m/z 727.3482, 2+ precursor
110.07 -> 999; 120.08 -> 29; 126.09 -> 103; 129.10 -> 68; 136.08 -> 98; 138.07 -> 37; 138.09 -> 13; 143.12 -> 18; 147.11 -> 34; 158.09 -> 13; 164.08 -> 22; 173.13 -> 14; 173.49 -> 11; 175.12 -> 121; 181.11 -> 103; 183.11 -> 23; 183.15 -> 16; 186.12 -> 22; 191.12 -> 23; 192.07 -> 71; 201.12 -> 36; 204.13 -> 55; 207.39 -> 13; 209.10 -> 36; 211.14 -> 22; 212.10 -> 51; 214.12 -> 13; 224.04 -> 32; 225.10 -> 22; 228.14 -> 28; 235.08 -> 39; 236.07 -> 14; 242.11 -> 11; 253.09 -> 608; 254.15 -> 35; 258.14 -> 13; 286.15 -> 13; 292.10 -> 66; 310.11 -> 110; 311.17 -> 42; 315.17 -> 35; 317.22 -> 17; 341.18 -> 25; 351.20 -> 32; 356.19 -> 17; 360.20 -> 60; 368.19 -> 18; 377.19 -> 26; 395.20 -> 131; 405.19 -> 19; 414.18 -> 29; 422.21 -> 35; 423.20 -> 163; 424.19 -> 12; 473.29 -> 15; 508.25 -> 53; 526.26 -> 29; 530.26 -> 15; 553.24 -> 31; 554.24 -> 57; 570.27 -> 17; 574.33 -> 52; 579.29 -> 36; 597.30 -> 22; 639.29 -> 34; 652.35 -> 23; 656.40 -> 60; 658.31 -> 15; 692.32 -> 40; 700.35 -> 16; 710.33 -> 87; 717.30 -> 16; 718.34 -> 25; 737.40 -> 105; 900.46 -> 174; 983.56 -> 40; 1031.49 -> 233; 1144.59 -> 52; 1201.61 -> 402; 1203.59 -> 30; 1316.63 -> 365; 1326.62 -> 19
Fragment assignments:
mz,ion
175.12,y1 +R
360.20,y3 +GQ
473.29,y4 +I
574.33,y5 +T
737.40,y6 +Y
900.46,y7 +Y
1031.49,y8 +M
1144.59,y9 +L
1201.61,y10 +G
1316.63,y11 +D
253.09,b2 +HD
310.11,b3 +G
423.20,b4 +L
554.24,b5 +M
717.30,b6 +Y
158.09,y1-NH3
235.08,b2-H2O
292.10,b3-H2O
225.10,a2
395.20,a4
718.34,precursor-H2O++
110.07,immonium H
136.08,immonium Y
Top candidate: HDGLMYYTIGQR - 0.99
PTMs: none
Molecular formula: C64H96N18O19S
Mass error: -0.1 ppm
Intensity explained: 68%
Backbone bonds with an ion: 10 of 11
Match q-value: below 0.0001
From protein: tRNA-specific 2-thiouridylase MnmA (mnmA, O35020)
Protein's organism: Bacillus subtilis
Measured neutral mass: 1452.682 Da
Residues the ladder does not order: G10-Q11

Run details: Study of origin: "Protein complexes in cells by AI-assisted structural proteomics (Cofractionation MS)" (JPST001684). Sample organism: Bacillus subtilis subsp. subtilis str. 168. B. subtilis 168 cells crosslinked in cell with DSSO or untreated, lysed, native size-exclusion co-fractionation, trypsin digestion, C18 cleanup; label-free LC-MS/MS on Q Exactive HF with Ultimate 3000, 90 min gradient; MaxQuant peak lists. Experimental condition: strain: 168. Proteolysis was carried out with trypsin.